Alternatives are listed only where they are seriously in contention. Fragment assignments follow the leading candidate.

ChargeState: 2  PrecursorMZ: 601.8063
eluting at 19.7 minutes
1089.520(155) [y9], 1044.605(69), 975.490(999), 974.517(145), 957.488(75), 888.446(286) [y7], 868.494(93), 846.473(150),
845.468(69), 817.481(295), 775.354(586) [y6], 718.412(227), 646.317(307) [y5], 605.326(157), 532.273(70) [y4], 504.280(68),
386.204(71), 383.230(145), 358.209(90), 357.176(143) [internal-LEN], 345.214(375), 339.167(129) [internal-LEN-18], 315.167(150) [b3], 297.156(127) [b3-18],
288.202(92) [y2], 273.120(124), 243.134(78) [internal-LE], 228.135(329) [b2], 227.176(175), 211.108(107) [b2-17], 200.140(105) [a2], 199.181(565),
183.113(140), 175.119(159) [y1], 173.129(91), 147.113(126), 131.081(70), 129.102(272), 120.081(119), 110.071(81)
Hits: {"LNSLENDEIR": 0.99}
Molecular formula: C49H83N15O20
Monoisotopic mass: 1201.5939 Da
Precursor mass error: +3.5 ppm
Matched intensity: 37%
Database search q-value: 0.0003
Source protein: Threonine--tRNA ligase (thrS, F0RHF8)
Position in protein: 567-576
Neutral mass: 1201.598 Da
Peptide ends: one end was not made by the enzyme
Stretches of unproven order: D7-E8

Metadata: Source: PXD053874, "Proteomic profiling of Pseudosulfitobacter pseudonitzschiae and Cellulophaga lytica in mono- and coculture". Species listed for the study: Cellulophaga lytica and Pseudosulfitobacter pseudonitzschiae. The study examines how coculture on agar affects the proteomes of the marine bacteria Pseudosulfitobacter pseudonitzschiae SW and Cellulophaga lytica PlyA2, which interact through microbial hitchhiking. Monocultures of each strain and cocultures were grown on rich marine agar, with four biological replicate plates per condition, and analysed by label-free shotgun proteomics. Recorded for this sample: material: cells from agar colonies; medium: RMAR agar (1.2% agar). Enzyme used for proteolysis: trypsin. Recorded with HCD fragmentation (instrument: Orbitrap Exploris 480).